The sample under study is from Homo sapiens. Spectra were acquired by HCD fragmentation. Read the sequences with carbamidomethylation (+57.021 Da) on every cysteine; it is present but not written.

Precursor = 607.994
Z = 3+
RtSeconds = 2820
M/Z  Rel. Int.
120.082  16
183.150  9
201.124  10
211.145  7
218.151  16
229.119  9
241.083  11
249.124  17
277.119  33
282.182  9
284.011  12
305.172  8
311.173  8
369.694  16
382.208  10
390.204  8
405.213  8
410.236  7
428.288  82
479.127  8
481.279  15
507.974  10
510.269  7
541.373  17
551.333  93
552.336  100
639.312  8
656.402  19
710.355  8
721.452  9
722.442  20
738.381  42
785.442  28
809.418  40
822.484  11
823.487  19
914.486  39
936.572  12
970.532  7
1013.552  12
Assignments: {"y2 +AK": 218.151, "y4 +PI": 428.288, "y5 +I": 541.373, "y6 +D": 656.402, "y7 +E": 785.442, "y8 +E": 914.486, "y9 +V": 1013.552, "b6": 481.279, "b8 +QE": 738.381, "b9 +A": 809.418, "y2-NH3": 201.124, "internal PIA": 282.182, "internal PAAA": 311.173, "internal PAAAA": 382.208, "internal PAAAAQ": 510.269}
Peptide: VPAAAAQEAVEEDIPIAK
ID confidence: confident
Modified residues: none; Calculated monoisotopic mass: 1820.9520 Da; Explained intensity: 43%; Source protein: Large ribosomal subunit protein bL12m (MRPL12, P52815); Protein positions: 108-125; Protein's organism: Homo sapiens; Observed mass: 1820.960 Da; Stretches of unproven order: V1-A6, Q7-E8, P15-I16, A17-K18